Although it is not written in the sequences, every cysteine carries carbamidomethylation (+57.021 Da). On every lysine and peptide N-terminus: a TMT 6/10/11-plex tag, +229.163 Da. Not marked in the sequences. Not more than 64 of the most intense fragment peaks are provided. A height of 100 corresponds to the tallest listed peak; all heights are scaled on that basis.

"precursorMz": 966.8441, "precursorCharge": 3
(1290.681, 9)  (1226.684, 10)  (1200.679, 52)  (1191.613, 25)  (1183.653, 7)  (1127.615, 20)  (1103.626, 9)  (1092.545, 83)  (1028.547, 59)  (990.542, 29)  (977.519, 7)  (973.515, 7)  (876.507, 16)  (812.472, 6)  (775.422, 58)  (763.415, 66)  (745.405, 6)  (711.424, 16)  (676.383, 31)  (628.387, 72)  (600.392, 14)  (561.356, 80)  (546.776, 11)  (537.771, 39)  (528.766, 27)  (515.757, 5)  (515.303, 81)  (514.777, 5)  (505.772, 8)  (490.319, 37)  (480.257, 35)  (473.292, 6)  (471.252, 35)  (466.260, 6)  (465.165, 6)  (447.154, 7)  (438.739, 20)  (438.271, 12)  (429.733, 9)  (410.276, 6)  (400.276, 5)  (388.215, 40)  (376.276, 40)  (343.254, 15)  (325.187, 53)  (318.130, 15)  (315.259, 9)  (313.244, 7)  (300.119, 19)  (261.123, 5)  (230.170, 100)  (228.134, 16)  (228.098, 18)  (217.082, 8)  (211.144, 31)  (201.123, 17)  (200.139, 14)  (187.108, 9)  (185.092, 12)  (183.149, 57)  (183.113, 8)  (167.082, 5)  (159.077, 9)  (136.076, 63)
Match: IGDIM[Oxidation]TTDVVTGSYPINLSDANK
How sure: 99%
Calculated mass: 2897.5098 Da; Protein's organism: Plasmodium falciparum; Order not fixed by the main ion series: T11-Y14
Matched peaks:
  376.276 y1
  490.319 y2
  561.356 y3
  676.383 y4
  763.415 y5
  876.507 y6
  990.542 y7
  1103.626 y8
  1200.679 y9
  343.254 b1
  400.276 b2
  515.303 b3
  628.387 b4
  775.422 b5
  977.519 b7
  1092.545 b8
  1191.613 b9
  1290.681 b10
  473.292 y2-NH3
  745.405 y5-H2O
  973.515 y7-NH3
  1183.653 y9-NH3
  711.424 b5-CH4SO
  812.472 b6-CH4SO
  1028.547 b8-CH4SO
  1127.615 b9-CH4SO
  1226.684 b10-CH4SO
  315.259 a1
  600.392 a4
  159.077 internal-TG
  183.113 internal-VT-H2O
  183.149 internal-PI-CO
  200.139 internal-IN-CO
  201.123 internal-VT
  211.144 internal-PI
  217.082 internal-TD
  228.134 internal-IN
  261.123 internal-YP
  300.119 internal-TTD-H2O
  318.130 internal-TTD
  325.187 internal-PIN
  438.271 internal-PINL
  465.165 internal-M[Oxidation]TTD
  136.076 Y immonium
  230.170 whole tag

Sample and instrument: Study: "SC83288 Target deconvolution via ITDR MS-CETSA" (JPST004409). This sample is of Plasmodium falciparum origin. Experimental condition: run type: fraction series; material: live cells; treatment: SC83288 dose series and vehicle (DMSO); thermal challenge temperature: 37 °C; TMT channels: 10-point SC83288 concentration range and DMSO; fraction: 8. Proteins were digested with trypsin. The spectra come from Q Exactive, and fragmentation was by HCD.